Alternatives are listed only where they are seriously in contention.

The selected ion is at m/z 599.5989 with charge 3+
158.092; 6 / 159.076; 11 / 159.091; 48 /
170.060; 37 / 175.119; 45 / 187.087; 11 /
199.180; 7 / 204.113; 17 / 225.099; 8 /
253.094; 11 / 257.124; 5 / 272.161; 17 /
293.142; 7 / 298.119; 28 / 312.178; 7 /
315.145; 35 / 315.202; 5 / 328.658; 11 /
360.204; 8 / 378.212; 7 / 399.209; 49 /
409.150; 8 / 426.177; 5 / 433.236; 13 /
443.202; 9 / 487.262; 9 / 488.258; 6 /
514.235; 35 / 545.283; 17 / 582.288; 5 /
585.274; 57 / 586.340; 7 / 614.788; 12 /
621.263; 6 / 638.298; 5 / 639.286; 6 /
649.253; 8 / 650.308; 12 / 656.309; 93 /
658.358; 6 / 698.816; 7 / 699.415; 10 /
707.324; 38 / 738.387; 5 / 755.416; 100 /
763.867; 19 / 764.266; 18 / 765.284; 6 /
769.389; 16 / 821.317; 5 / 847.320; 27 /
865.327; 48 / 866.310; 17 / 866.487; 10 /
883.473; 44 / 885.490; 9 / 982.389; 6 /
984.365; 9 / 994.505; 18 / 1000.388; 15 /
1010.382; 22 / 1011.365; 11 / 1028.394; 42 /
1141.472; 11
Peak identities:
- y1 +R, 175.119
- y2 +H, 312.178
- y3 +S, 399.209
- y4 +D, 514.235
- y5 +A, 585.274
- y5^2+, 293.142
- y6 +A, 656.309
- y6^2+, 328.658
- y7 +I, 769.389
- b6, 649.253
- b8 +DT, 865.327
- b9 +Y, 1028.394
- b10 +I, 1141.472
- y1-NH3, 158.092
- y6-H2O, 638.298
- y6-NH3, 639.286
- b8-H2O, 847.320
- b9-H2O, 1010.382
- b9-NH3, 1011.365
- a6, 621.263
- internal SH, 225.099
- internal DH, 253.094
Peptide: [Gln->pyro-Glu]-QGEVDHDTYIAADSHR
Match confidence: 0.99
Modifications: cyclisation to pyroglutamate on the N-terminus | Molecular formula: C75H109N23O29 | Calculated mass: 1795.7762 Da | Cleavages seen: 9 of 15 | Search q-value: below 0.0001 | Taxon: Ruegeria pomeroyi | Measured neutral mass: 1795.775 Da

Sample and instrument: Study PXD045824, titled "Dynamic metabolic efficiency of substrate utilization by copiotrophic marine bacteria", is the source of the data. Species in the dataset: Alteromonas macleodii and Ruegeria pomeroyi DSS-3. Protein extracts, tryptic digest; trap and C18 Reprosil-Gold nanoLC column, 190 min formic acid/acetonitrile gradient; Orbitrap Fusion, orbitrap MS1 at 240000 resolution, data-dependent ion-trap MS/MS, label-free. The sample: strain: DSS-3; material: cells; medium: acetate. The digestion used trypsin. Spectra were acquired on Orbitrap Fusion.